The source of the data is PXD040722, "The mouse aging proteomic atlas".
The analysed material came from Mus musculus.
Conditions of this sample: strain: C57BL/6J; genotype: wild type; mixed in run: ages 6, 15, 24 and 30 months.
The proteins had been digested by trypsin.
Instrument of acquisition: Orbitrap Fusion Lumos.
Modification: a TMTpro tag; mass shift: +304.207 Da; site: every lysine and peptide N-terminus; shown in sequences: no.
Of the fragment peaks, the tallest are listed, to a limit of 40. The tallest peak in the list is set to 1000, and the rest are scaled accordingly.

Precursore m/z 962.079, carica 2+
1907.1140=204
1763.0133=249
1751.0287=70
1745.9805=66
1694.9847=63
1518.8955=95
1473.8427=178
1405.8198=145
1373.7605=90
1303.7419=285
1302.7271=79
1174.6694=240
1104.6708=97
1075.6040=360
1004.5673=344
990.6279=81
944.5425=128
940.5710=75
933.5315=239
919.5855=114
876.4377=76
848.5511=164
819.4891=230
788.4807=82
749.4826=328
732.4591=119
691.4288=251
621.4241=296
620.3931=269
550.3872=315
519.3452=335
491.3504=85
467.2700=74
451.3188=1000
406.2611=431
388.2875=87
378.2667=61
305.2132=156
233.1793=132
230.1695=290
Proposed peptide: TITAQNAAVQAVK
How sure: 0.99
Modified residues: only the fixed ones
Chemical formula: C72[13C]14H149N19[15N]4O25
Explained intensity: 71%
Bonds covered: 12 of 12
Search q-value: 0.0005
From protein: MICOS complex subunit Mic60 (Immt, Q8CAQ8)
Precursor neutral mass: 1922.143 Da
Order taken from the database: none
Peak annotations:
m/z 451.32: y1
m/z 550.39: y2
m/z 621.42: y3
m/z 749.48: y4
m/z 848.55: y5
m/z 919.59: y6
m/z 990.63: y7
m/z 1104.67: y8
m/z 406.26: b1
m/z 519.35: b2
m/z 620.39: b3
m/z 691.43: b4
m/z 819.49: b5
m/z 933.53: b6
m/z 1004.57: b7
m/z 1075.60: b8
m/z 1174.67: b9
m/z 1302.73: b10
m/z 1373.76: b11
m/z 732.46: y4-NH3
m/z 378.27: a1
m/z 491.35: a2
m/z 305.21: intact tag